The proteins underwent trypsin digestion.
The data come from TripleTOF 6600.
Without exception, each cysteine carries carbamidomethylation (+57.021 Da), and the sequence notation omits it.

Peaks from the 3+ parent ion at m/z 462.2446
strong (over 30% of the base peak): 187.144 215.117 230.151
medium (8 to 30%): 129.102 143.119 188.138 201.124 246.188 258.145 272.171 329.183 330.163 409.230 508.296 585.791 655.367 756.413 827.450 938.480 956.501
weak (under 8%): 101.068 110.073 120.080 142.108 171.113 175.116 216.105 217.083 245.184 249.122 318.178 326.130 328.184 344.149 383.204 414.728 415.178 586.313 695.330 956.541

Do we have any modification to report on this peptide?
Modifications to report: none.

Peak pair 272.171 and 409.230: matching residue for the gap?
The two peaks differ by 137.059; this matches histidine (H), residue mass 137.059.

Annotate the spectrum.
175.12 [y1]; 272.17 [y2]; 409.23 [y3]; 508.30 [y4]; 655.37 [y5]; 328.18 [y5++]; 756.41 [y6]; 827.45 [y7]; 956.50 [y8]; 585.79 [y10++]; 330.16 [b3]; 938.48 [y8-H2O]; 187.14 [a2]; 249.12 [internal-TF]; 415.18 [internal-DVEA]; 110.07 [immonium H]; 120.08 [immonium F]

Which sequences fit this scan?
TLDVEATFVHPR (confidence 99%)

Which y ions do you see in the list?
y1, y2, y3, y4, y5, y6, y7, y8 and y10.